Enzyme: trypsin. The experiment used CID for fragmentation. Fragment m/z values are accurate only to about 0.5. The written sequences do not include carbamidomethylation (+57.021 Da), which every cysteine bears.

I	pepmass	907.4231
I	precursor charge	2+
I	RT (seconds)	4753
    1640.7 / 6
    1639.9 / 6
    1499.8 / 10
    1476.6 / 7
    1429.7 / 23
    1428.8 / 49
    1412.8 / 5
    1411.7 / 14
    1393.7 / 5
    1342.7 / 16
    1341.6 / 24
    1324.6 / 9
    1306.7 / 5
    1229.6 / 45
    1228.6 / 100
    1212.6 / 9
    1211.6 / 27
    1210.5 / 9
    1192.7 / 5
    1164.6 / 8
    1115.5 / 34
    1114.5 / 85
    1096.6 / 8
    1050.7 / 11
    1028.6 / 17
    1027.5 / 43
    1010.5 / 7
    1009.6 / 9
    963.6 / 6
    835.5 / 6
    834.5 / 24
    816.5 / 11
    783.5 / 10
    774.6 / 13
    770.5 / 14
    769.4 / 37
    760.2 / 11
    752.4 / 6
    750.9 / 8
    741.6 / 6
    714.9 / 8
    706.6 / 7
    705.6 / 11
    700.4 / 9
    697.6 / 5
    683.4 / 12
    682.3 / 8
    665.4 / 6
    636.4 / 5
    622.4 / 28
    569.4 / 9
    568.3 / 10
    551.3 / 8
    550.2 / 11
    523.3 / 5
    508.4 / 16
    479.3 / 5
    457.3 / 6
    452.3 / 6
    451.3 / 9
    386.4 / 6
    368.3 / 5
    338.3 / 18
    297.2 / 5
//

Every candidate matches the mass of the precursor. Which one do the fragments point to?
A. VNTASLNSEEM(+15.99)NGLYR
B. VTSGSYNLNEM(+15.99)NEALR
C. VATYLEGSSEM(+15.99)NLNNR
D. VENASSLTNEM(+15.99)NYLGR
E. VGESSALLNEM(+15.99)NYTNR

Choice A (VNTASLNSEEM(+15.99)NGLYR).

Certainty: 0.99
Peak assignments:
- y(2), 338.3
- y(3), 451.3
- y(4), 508.4
- y(5), 622.4
- y(6), 769.4
- y(8), 1027.5
- y(9), 1114.5
- y(10), 1228.6
- y(11), 1341.6
- y(12), 1428.8
- y(12)++, 714.9
- y(13), 1499.8
- b(4), 386.4
- b(7), 700.4
- b(11), 1192.7
- b(12), 1306.7
- b(14), 1476.6
- b(15), 1639.9
- y(6)-NH3, 752.4
- y(9)-H2O, 1096.6
- y(10)-H2O, 1210.5
- y(10)-NH3, 1211.6
- y(11)-NH3, 1324.6
- y(12)-NH3, 1411.7
- b(3)-H2O, 297.2
- b(4)-H2O, 368.3
- b(6)-H2O, 568.3
- b(7)-NH3, 683.4
- a(11), 1164.6
- y(9) 13C, 1115.5
- y(10)-NH3 13C, 1212.6
- y(10) 13C, 1229.6
- y(11) 13C, 1342.7
- y(12)-NH3 13C, 1412.8
- y(12) 13C, 1429.7
- b(15) 13C, 1640.7